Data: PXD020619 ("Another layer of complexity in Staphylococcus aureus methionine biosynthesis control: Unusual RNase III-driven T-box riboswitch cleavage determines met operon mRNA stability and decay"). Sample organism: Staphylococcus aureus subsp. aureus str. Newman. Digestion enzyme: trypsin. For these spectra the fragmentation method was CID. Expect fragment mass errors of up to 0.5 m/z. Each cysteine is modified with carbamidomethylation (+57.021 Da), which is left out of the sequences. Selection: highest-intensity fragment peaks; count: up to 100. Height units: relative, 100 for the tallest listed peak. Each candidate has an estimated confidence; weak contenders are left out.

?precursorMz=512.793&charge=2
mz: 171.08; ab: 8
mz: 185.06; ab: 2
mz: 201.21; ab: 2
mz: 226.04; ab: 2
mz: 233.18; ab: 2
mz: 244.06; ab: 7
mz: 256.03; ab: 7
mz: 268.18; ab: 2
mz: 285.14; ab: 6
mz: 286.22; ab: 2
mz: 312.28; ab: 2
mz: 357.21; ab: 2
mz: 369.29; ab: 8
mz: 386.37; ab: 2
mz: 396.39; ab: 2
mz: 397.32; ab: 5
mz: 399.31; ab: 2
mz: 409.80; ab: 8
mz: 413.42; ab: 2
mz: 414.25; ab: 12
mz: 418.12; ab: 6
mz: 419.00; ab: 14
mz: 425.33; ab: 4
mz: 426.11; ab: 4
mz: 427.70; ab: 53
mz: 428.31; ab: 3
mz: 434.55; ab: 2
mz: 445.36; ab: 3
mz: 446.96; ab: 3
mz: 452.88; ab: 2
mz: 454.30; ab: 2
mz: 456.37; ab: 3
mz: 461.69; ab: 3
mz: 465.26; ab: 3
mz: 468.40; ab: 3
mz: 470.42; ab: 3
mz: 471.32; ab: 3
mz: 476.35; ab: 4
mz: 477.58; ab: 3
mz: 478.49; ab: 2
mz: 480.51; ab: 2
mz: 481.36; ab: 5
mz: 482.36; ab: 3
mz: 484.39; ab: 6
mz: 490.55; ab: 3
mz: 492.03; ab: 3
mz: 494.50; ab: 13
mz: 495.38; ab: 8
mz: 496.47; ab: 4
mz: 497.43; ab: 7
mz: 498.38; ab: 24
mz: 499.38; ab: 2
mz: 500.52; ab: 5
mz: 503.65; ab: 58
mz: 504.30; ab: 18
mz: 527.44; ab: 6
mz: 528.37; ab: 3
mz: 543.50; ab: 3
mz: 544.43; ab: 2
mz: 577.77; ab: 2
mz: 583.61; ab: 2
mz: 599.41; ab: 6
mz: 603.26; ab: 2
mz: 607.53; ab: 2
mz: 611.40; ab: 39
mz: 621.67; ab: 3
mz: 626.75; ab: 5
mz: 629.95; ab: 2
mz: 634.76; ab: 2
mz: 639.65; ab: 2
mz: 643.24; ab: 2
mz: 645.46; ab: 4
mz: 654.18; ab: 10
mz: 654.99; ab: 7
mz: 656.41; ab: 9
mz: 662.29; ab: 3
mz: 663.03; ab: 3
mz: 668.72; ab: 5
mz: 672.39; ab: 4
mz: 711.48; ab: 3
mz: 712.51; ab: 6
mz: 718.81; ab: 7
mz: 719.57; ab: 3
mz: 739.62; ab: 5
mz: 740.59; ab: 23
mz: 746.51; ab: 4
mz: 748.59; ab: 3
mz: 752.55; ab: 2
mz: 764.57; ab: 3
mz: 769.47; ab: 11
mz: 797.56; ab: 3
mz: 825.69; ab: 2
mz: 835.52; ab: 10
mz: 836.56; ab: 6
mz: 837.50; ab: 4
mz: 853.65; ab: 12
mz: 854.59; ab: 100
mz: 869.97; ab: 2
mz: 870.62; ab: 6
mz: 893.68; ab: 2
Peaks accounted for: y3 369.29, y4 498.38, y5 611.40, y6 740.59, y7 854.59, y7++ 427.70, b2 171.08, b3 285.14, b4 414.25, b6 656.41, b7 769.47, y4-NH3 481.36, y7-H2O++ 419.00, b3-NH3 268.18, b4-NH3 397.32, prec-H2O++ 503.65
Proposed peptide: GINEIEITK(+8) - secure, 99%
Modified residues: a heavy SILAC label on K9; Elemental formula: C38[13C]6H77N9[15N]2O16; Calculated monoisotopic mass: 1023.5692 Da; Backbone bonds with an ion: 6 of 8; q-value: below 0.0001; Source protein: Uncharacterized protein (NWMN_1190, A0A0H3K7T8); Position in protein: 69-77; Order not fixed by the main ion series: G1-I2, T8-K9